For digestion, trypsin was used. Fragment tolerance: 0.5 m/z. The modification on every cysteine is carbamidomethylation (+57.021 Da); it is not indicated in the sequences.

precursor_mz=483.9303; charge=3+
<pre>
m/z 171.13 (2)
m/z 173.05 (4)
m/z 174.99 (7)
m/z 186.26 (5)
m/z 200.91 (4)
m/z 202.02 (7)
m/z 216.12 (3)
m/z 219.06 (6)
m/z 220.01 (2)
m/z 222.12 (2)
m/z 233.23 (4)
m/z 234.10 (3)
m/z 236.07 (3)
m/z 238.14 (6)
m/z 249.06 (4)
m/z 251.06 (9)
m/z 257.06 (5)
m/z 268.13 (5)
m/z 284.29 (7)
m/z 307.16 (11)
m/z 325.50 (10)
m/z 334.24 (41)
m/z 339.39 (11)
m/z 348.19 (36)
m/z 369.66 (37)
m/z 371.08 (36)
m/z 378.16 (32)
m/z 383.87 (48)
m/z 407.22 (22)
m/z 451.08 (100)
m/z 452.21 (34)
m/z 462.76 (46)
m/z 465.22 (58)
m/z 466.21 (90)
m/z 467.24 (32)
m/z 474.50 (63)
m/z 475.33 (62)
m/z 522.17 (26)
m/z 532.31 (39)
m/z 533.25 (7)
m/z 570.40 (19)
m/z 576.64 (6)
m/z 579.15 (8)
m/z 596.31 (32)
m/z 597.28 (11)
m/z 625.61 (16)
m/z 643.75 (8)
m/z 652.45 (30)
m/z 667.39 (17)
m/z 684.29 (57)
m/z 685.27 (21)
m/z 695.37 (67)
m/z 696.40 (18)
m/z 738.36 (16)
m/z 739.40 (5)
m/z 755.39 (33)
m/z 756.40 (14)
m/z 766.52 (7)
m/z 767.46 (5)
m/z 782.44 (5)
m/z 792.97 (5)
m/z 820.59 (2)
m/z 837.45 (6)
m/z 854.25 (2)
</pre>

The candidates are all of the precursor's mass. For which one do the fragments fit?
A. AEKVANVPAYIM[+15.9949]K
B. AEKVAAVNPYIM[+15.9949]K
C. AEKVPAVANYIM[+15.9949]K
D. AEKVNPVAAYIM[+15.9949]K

Option C.

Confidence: confident, 99%
Identified fragments: [(173.05, "a2"), (339.39, "b7-18(2+)"), (348.19, "b7(2+)"), (378.16, "y6(2+)"), (383.87, "b8(2+)"), (407.22, "y3"), (522.17, "b10(2+)"), (570.40, "y4 or b11-17(2+)"), (579.15, "b11(2+)"), (596.31, "b6"), (597.28, "b6 iso1"), (625.61, "y11(2+)"), (652.45, "b12(2+)"), (667.39, "y5-17 or a7"), (684.29, "y5"), (685.27, "y5 iso1"), (695.37, "b7"), (696.40, "b7 iso1"), (738.36, "y6-17"), (739.40, "y6-17 iso1"), (755.39, "y6"), (756.40, "y6 iso1"), (766.52, "b8")]